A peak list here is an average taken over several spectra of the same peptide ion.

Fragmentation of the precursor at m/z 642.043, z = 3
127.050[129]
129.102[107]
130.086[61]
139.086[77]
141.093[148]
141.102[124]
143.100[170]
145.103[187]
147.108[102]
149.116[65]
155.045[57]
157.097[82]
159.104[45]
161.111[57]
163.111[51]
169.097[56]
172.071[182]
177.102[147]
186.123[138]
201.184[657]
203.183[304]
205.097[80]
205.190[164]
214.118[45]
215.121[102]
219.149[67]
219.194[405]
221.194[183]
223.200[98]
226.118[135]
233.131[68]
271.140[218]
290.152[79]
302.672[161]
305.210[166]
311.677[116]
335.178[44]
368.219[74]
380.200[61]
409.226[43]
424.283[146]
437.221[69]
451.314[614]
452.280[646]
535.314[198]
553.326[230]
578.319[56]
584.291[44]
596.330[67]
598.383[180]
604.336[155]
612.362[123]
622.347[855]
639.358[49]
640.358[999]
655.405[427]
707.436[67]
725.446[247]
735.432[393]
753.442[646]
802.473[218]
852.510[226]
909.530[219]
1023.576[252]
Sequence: [iTRAQ8plex]-FTSIVGNVFGFK[iTRAQ8plex], probability 99%
Theoretical neutral mass: 1923.1079 Da | Share of listed intensity explained: 63% | Backbone bonds with an ion: 11 of 11 | Species: Arabidopsis thaliana
Ions assigned: 129.102 = internal VG-28, 157.097 = internal VG, 172.071 = internal GN, 177.102 = internal FG-28, 186.123 = internal NV-28, 205.097 = internal FG, 214.118 = internal NV, 271.140 = internal VGN, 305.210 = whole tag, 424.283 = a1, 451.314 = y1, 452.280 = b1, 535.314 = b2-18, 553.326 = b2, 598.383 = y2, 612.362 = a3, 622.347 = b3-18, 640.358 = b3, 655.405 = y3, 725.446 = a4, 735.432 = b4-18, 753.442 = b4, 802.473 = y4, 852.510 = b5, 909.530 = b6, 1023.576 = b7

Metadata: The origin of the sample is Arabidopsis thaliana. Note that fragmentation was by HCD.